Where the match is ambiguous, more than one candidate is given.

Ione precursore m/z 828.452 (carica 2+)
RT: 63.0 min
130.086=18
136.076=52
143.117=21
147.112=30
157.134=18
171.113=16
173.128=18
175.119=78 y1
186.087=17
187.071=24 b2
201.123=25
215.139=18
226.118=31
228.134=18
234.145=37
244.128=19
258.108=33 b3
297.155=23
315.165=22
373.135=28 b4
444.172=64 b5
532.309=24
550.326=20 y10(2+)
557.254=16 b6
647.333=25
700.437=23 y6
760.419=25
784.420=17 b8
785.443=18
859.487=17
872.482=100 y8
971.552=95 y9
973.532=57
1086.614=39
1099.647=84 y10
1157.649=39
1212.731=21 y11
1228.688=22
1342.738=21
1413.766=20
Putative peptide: ADADAIKVGDEIALVR
Match probability: 0.99
Modified residues: none
Share of listed intensity explained: 47%
Backbone bonds with an ion: 9 of 15
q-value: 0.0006
Precursor neutral mass: 1654.889 Da
Stretches of unproven order: A1-D2, G9-D10, E11-V15

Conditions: The proteins were cleaved with trypsin. Spectra from Q Exactive.